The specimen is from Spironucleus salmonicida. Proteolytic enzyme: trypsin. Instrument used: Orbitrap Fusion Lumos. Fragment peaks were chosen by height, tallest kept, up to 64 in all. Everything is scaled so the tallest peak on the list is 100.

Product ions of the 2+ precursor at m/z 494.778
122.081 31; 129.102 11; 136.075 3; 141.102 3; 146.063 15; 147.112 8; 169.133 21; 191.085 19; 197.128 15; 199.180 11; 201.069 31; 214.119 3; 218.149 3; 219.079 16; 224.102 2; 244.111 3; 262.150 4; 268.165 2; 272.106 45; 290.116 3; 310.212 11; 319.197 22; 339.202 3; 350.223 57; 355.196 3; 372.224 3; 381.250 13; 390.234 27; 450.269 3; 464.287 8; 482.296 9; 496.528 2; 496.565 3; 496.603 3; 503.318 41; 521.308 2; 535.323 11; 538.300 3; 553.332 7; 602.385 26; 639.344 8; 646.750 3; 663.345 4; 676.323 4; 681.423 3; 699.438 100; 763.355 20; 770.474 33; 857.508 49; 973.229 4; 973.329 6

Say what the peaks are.
147.112 y1+
218.149 y2+
319.197 y3+
390.234 y4+
503.318 y5+
602.385 y6+
699.438 y7+
350.223 y7++
770.474 y8+
857.508 y9+
219.079 b2+
290.116 b3+
129.102 y1-H2O+
372.224 y4-H2O+
681.423 y7-H2O+
201.069 b2-H2O+
272.106 b3-H2O+
191.085 a2+
169.133 internal-PV-CO
197.128 internal-PV
268.165 internal-APV
310.212 internal-PVI
355.196 internal-SAPV
381.250 internal-APVI
482.296 internal-PVIAT
553.332 internal-PVIATA

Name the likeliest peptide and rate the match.
- MSAPVIATAK [99%]

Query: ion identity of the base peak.
At m/z 699.438: y7+, corresponding to the last 7 residues (PVIATAK), charge 1+.